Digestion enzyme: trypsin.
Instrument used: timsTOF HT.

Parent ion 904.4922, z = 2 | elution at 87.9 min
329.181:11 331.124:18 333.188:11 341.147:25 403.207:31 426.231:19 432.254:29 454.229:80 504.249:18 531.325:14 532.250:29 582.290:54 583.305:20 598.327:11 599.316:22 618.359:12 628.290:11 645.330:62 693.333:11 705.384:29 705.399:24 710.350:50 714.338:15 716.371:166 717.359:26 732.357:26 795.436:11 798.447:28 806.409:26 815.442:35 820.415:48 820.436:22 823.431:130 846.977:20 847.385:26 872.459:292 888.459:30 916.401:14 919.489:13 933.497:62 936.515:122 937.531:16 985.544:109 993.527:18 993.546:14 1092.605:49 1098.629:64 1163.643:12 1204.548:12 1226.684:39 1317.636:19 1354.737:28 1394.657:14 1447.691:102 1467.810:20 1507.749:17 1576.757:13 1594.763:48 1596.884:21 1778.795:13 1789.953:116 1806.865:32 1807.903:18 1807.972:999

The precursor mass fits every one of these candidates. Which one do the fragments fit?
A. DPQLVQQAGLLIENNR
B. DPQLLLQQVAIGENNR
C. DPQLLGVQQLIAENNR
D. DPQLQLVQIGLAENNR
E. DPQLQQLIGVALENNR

E, sequence DPQLQQLIGVALENNR. Ion types: b and y; matched: 10 for A, 10 for B, 10 for C, 12 for D and 22 for E.

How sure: 99%
Interpreted peaks:
341.147,b3
403.207,y3
454.229,b4
532.250,y4
582.290,b5
645.330,y5
710.350,b6
716.371,y6
795.436,a7
798.447,y14++
806.409,b7-NH3
815.442,y7
823.431,b7
846.977,y15++
872.459,y8
919.489,b8-NH3
936.515,b8
985.544,y9
993.527,b9
1092.605,b10
1098.629,y10
1163.643,b11
1226.684,y11
1354.737,y12
1467.810,y13
1807.972,parent
Likely also present: ADAVFDLDSGNVISDQMLDSSVVSAR, charge 3, m/z 904.44; its peaks: y3 333.188, y4 432.254, b5 504.249, y5 531.325, y6 618.359, b7 732.357, y8 820.415, b8 847.385, y9 933.497, b12 1204.548, b13 1317.636, y13 1394.657, y14 1507.749, b17 1778.795